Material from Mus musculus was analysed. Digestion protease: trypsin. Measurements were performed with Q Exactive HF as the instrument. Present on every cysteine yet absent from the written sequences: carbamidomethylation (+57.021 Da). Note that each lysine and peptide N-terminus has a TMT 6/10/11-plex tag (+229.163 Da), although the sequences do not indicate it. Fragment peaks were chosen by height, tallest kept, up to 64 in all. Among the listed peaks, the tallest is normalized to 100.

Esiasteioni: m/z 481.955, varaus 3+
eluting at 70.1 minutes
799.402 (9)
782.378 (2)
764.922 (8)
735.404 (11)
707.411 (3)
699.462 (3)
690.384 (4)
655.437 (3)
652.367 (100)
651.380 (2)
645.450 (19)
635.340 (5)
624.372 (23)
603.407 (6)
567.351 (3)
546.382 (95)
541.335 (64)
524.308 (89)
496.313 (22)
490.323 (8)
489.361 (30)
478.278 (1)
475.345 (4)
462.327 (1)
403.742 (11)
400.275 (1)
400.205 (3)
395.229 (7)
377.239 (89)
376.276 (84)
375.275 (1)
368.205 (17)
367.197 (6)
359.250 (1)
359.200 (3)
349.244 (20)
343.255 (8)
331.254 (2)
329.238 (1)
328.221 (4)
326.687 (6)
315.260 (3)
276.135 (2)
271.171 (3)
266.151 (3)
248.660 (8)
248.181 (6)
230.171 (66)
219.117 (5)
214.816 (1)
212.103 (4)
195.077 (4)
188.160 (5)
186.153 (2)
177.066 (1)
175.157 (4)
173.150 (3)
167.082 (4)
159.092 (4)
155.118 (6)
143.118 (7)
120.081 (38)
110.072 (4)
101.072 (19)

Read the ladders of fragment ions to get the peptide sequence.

The 3+ precursor at m/z 481.955 corresponds to a neutral mass of 1442.843 Da.

y series, reading in from the C-terminus, initial value water plus a proton (19.018):
y1 376.276: +357.258 = K(+229.16)
y2 489.361: +113.085 = L/I
y3 546.382: +57.021 = G
y4 645.450: +99.068 = V
Delta mass, final y ion to intact peptide (MH+): 798.40 = residues left unassigned

b ions, from the N-terminus, starting at a proton (1.007):
b1 377.239: +376.232 = F with the terminal +229.16
b2 524.308: +147.069 = F
b3 652.367: +128.059 = Q
b4 799.402: +147.035 = M(+15.99)

The peptide comes out as FFQM[+15.9949]VGLK, calculated mass 1442.836 Da. Caveat: nothing in these steps tells L from I.

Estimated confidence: 0.99
Labelled peaks: 376.276 y1, 489.361 y2, 546.382 y3, 645.450 y4, 377.239 b1, 524.308 b2, 652.367 b3, 799.402 b4, 359.250 y1-NH3, 635.340 b3-NH3, 735.404 b4-CH4SO, 782.378 b4-NH3, 349.244 a1, 496.313 a2, 624.372 a3, 276.135 internal FQ, 101.072 Imm-Q, 120.081 Imm-F, 230.171 intact tag